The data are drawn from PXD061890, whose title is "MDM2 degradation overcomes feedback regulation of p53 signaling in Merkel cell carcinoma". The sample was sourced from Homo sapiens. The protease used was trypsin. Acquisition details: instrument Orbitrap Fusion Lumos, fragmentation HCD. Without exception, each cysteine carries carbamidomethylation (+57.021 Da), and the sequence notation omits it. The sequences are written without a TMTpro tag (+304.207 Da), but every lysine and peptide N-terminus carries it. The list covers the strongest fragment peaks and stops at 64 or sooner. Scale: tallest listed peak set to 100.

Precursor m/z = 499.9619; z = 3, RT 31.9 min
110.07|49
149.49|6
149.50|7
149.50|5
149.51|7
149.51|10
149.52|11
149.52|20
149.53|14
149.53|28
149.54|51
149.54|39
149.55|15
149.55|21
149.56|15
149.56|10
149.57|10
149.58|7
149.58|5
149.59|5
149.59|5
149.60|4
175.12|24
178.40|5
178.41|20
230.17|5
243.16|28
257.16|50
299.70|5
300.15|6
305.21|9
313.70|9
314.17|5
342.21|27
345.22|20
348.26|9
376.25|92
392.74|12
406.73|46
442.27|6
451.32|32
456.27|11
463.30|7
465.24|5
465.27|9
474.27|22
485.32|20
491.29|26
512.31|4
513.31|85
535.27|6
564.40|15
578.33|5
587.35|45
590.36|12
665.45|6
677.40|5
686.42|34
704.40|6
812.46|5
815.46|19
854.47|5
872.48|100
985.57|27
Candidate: AHLGEVLEAVR
Assignment confidence: very high, 99%
Mods: only the fixed ones; Formula: C60[13C]7H113N17[15N]2O19; Matched intensity: 58%; Cleavages seen: 9 of 10; Species: Homo sapiens; Precursor neutral mass: 1496.864 Da
Peak identities: 110.07 Imm-H, 175.12 y1, 257.16 b2^2, 300.15 internal-LGE, 305.21 tag ion, 313.70 b3^2, 314.17 internal-LEA, 342.21 b4^2, 345.22 y3, 348.26 a1, 376.25 b1, 406.73 b5^2, 456.27 b6^2, 474.27 y4, 485.32 a2, 513.31 b2, 587.35 y5, 686.42 y6, 812.46 b5, 815.46 y7, 854.47 y8-18, 872.48 y8, 985.57 y9